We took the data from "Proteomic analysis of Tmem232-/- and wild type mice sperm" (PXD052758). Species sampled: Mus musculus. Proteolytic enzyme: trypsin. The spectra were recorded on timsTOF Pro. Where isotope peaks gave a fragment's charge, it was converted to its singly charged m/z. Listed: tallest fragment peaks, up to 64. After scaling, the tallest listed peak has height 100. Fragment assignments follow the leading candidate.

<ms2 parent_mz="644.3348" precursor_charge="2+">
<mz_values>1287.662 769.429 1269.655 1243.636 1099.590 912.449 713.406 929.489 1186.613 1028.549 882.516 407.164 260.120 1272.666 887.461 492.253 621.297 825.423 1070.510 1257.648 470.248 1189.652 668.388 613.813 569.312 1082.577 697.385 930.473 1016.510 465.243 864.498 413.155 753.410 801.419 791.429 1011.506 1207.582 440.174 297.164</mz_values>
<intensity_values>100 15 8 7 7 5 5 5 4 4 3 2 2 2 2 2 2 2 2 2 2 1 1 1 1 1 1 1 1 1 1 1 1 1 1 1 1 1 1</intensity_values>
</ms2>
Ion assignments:
b(3) 260.120
y(8)++ 465.243
y(6) 713.406
y(7)-NH3 825.423
y(8)-NH3 912.449
y(8) 929.489
y(9)-NH3 1011.506
b(10) 1016.510
y(9) 1028.549
y(10)-NH3 1082.577
y(10) 1099.590
y(11) 1186.613
prec 1287.662
Rank 1: TSAVSETSPRPR
Certainty: 0.99
Competing matches: none in contention
Modifications: none | Calculated monoisotopic mass: 1286.6579 Da | Matched intensity: 68% | Source protein: Sperm acrosome-associated protein 7 (Spaca7, Q9D2S4) | Measured neutral mass: 1286.655 Da